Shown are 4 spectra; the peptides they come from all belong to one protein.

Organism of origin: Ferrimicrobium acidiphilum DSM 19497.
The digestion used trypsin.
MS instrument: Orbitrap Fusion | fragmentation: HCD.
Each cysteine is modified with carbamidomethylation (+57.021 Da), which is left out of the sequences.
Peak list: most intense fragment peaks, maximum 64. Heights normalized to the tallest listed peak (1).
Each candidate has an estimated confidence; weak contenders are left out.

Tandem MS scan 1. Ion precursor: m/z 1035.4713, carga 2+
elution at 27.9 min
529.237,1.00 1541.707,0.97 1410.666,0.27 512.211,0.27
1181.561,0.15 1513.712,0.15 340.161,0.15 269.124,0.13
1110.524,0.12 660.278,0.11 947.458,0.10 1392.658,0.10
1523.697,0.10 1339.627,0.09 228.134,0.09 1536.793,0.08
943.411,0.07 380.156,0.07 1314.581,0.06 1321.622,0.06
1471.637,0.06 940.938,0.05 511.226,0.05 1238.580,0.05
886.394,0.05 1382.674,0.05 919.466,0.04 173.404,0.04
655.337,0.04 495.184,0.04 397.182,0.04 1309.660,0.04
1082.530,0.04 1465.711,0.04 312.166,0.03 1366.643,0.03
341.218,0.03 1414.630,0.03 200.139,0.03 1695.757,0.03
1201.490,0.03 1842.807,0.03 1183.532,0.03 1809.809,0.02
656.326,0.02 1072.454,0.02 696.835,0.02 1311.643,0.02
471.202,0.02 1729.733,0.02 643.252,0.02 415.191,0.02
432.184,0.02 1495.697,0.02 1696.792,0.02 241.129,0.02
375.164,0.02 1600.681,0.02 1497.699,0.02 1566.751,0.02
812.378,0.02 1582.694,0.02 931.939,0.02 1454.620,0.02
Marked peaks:
y4 375.16
y5 +G 432.18
y6 +P 529.24
y7 +M 660.28
y15 1414.63
y16 +G 1471.64
y17 +E 1600.68
y18 +E 1729.73
y19 +L 1842.81
b2 +VQ 228.13
b3 +L 341.22
b6 +EEG 656.33
b9 +PGH 947.46
b10 +Y 1110.52
b11 +A 1181.56
b12 +G 1238.58
b13 +T 1339.63
b14 +A 1410.67
b15 +M 1541.71
b18 +PGN 1809.81
b19++ +A 940.94
y6-NH3 512.21
y7-NH3 643.25
y16-NH3 1454.62
b13-H2O 1321.62
b14-H2O 1392.66
b14-H2O++ 696.84
b15-H2O 1523.70
a2 200.14
a9 919.47
a10 1082.53
a14 1382.67
a15 1513.71
int PGN 269.12
int PGNA 340.16
int PGNAG 397.18
Leading candidate: VQLEEGPGHYAGTAMPGNAGN (0.99)

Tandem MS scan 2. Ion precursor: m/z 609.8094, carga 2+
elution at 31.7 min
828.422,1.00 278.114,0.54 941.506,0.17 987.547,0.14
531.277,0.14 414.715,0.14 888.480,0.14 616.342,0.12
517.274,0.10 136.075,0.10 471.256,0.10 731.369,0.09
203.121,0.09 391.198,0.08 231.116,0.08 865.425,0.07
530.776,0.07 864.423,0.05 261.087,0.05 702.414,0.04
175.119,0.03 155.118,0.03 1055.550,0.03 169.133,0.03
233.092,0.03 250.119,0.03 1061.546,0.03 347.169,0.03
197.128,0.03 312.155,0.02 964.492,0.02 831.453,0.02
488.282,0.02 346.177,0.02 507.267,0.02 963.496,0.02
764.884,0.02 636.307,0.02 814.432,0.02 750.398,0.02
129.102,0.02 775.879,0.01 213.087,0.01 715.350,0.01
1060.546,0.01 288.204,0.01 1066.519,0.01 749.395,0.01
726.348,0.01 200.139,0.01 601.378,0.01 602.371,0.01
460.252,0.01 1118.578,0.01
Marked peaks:
y1 +R 175.12
y3 +GD 347.17
y4 +I 460.25
y5 +G 517.27
y6 +V 616.34
y7 +D 731.37
y8 +P 828.42
y8++ 414.72
y9 +L 941.51
y9++ 471.26
y10 +N 1055.55
b2 +YN 278.11
b3 +L 391.20
b2-NH3 261.09
a2 250.12
int PD 213.09
int PDV 312.16
imm Y 136.08
Leading candidate: YNLPDVGIGDR (0.99)

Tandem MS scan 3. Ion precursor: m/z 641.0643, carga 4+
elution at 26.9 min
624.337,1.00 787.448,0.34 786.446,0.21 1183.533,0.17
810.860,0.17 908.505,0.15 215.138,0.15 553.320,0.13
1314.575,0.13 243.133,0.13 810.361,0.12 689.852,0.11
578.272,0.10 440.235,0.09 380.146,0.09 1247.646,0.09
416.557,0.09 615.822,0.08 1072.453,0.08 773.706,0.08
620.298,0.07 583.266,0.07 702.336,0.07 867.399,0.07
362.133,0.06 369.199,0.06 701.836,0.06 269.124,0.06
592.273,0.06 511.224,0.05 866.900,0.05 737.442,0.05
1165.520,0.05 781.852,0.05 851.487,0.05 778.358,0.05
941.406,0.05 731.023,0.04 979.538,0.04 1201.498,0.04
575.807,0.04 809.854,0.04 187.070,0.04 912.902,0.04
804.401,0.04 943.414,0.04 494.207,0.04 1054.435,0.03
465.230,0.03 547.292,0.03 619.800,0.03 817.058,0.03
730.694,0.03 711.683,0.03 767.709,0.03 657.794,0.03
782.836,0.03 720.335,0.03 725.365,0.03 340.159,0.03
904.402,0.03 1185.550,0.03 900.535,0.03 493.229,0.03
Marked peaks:
y3 +GHR 369.20
y4 +A 440.24
y5 +L 553.32
y7 +IA 737.44
y8 +N 851.49
y9 +G 908.51
y10 +A 979.54
y11++ +N 547.29
y12++ +G 575.81
y13 +P 1247.65
y13++ 624.34
y13+++ 416.56
y14++ +M 689.85
y15++ +A 725.37
y17++ +GT 804.40
y22+++ 711.68
y23+++ +G 730.69
y24+++ +E 773.71
b2 +LE 243.13
b6 583.27
b7 +H 720.34
b12 1183.53
b12++ 592.27
b13 +M 1314.58
b13++ 657.79
b19++ 912.90
y13-NH3++ 615.82
b12-H2O 1165.52
b16-H2O++ 782.84
b25-NH3++ 1185.55
a2 215.14
int EG 187.07
int PGN 269.12
int PGNA 340.16
int PGNAGN 511.22
y23+++ isotope 731.02
Leading candidate: LEEGPGHYAGTAMPGNAGNIALAGHR (0.99)

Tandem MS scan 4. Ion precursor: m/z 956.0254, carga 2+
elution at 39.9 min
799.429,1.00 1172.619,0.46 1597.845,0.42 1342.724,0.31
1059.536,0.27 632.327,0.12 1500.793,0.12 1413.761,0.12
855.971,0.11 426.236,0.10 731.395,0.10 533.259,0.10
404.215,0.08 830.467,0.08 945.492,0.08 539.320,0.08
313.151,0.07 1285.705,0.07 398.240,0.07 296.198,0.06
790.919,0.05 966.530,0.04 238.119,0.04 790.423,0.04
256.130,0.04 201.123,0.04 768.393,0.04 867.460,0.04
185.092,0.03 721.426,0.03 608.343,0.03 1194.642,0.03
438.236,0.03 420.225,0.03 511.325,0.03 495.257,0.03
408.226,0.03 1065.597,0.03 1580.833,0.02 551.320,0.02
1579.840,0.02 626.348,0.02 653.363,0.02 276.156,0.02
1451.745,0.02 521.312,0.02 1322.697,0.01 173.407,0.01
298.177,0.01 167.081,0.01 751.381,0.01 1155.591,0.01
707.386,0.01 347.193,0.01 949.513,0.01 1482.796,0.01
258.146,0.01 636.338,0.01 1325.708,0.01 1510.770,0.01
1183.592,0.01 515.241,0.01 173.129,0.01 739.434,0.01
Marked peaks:
y2 +Q[Deamidated]K 276.16
y3 +A 347.19
y4 +G 404.22
y5 +E 533.26
y6 +V 632.33
y7 +V 731.40
y8 +V 830.47
y9 +D 945.49
y10 +N 1059.54
y11 +L 1172.62
y12 +I 1285.71
y13 +G 1342.72
y14 +A 1413.76
y14++ 707.39
y15 +S 1500.79
y16 +P 1597.85
y16++ 799.43
y17++ +I 855.97
b2 +LS 201.12
b7 626.35
b8 +I 739.43
y2-H2O 258.15
y11-NH3 1155.59
y13-NH3 1325.71
y15-H2O 1482.80
y16-H2O 1579.84
y16-NH3 1580.83
y16-H2O++ 790.42
y16-NH3++ 790.92
b3-H2O 296.20
b6-H2O 551.32
b7-H2O 608.34
b8-H2O 721.43
a2 173.13
int PS-H2O 167.08
int PS 185.09
int PSA-H2O 238.12
int PSA 256.13
int SIP 298.18
int PSAG 313.15
int GILN 398.24
int PSAGI 426.24
int PSAGIL 539.32
Leading candidate: LSIPSAGILNDVVVEGAQ[Deamidated]K (0.99)

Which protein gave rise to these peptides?
Sortase family protein (FEAC_29100, A0A0D8FPY8).

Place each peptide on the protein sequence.
LSIPSAGILNDVVVEGAQK (72-90), VQLEEGPGHYAGTAMPGNAGN (91-111), LEEGPGHYAGTAMPGNAGNIALAGHR (93-118), YNLPDVGIGDR (126-136).

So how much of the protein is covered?
They cover 20% of the protein, 58 of its 284 residues.